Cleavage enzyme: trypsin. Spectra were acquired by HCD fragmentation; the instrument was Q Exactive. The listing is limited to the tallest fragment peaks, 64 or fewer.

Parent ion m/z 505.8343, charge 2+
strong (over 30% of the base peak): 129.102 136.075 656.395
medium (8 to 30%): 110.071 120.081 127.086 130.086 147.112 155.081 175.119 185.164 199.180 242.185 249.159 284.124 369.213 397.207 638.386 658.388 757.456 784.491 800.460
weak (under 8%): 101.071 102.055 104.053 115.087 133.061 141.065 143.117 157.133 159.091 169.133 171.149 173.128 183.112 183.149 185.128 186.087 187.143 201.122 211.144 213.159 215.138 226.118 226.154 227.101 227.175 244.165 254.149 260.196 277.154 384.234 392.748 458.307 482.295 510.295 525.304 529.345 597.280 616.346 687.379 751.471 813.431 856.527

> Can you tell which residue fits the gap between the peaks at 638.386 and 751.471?
The difference is 113.085, which corresponds to leucine or isoleucine (L/I), residue mass 113.084.

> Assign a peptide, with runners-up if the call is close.
* LLKPADIIK | almost certain, 99%

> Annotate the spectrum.
129.102: y1-H2O | 130.086: y1-NH3 | 147.112: y1 | 199.180: a2 | 227.175: b2 | 242.185: y2-H2O | 260.196: y2 | 284.124: internal-PAD | 384.234: y7-NH3++ | 392.748: y7++ | 397.207: internal-PADI | 638.386: b6 | 656.395: y6 | 751.471: b7 | 784.491: y7

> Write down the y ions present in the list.
y1, y2, y6 and y7.

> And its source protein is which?
Acyl carrier protein, mitochondrial (ND-ACP, Q94519), residues 134 to 142 (other genes whose proteins hold it: 2).